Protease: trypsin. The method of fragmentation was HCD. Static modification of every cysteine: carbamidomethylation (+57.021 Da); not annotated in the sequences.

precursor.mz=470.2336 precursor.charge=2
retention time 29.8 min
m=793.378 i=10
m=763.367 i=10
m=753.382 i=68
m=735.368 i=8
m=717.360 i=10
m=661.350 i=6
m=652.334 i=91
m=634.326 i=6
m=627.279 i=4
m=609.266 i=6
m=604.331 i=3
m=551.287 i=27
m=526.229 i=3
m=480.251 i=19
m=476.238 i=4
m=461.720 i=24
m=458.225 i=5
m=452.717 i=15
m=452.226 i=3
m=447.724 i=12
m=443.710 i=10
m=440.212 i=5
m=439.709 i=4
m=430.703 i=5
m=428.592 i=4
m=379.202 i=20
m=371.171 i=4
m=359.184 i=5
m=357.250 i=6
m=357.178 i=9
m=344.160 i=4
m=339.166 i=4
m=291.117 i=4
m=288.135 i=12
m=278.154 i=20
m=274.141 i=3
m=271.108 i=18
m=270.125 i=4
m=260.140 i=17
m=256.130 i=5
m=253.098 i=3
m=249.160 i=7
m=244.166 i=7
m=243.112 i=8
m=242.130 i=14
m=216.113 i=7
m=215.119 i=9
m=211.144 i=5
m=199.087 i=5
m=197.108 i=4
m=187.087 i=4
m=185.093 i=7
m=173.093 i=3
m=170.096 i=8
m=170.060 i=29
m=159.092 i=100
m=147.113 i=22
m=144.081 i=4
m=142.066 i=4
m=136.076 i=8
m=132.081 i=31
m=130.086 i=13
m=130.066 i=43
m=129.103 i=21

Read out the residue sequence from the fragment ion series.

The 2+ precursor ion, m/z 470.2336, has neutral mass 938.453 Da.

y series read C-terminus first; origin at water plus a proton (19.018):
y1 147.113: +128.095 = K
y2 278.154: +131.041 = M
y3 379.202: +101.048 = T
y4 480.251: +101.049 = T
y5 551.287: +71.036 = A
y6 652.334: +101.047 = T
y7 753.382: +101.048 = T
End of the y ladder to MH+: 186.08 = W

The spectrum is assigned to WTTATTMK, calculated mass 938.453 Da.

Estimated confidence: 99%
Matched peaks:
129.10,y1-H2O
130.09,y1-NH3
147.11,y1
159.09,W immonium
173.09,int TA
256.13,int TTA-H2O
260.14,a2
270.13,b2-H2O
274.14,int TTA
278.15,y2
288.14,b2
371.17,b3-H2O
379.20,y3
461.72,prec-NH3^2+
480.25,y4
551.29,y5
634.33,y6-H2O
652.33,y6
735.37,y7-H2O
753.38,y7